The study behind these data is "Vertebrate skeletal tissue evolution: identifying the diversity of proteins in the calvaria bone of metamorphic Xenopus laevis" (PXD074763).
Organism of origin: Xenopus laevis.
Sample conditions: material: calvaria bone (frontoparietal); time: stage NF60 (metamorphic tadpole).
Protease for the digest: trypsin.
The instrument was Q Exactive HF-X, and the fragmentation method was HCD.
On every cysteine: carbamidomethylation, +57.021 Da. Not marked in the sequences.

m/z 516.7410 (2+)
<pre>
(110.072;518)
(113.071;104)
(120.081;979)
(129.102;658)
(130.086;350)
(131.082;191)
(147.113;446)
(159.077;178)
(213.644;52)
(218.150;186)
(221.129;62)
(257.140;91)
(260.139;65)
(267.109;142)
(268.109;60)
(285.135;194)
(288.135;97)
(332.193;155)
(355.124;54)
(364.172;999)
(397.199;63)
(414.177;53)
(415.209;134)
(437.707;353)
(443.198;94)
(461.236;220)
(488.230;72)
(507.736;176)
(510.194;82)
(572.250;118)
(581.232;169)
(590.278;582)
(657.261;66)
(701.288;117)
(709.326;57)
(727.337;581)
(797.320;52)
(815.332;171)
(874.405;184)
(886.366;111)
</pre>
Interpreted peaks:
imm H 110.072
imm F 120.081
y1-H2O 129.102
y1-NH3 130.086
a2 131.082
y1 147.113
b2 159.077
y2 218.150
FH-CO internal 257.140
HE internal 267.109
FH internal 285.135
b3-H2O 288.135
y3 332.193
y6++ 364.172
FHE internal 414.177
y7++ 437.707
y4 461.236
y8++ 488.230
p-H2O++ 507.736
HEEN internal 510.194
b5 572.250
y5 590.278
b6 701.288
y6-H2O 709.326
y6 727.337
b7-H2O 797.320
b7 815.332
y7 874.405
b8 886.366
ID: GTFHEENAK
Chance of being right: 99%
Formula: C44H65N13O16 | Theoretical neutral mass: 1031.4672 Da | Intensity explained: 90% | Neutral mass: 1031.467 Da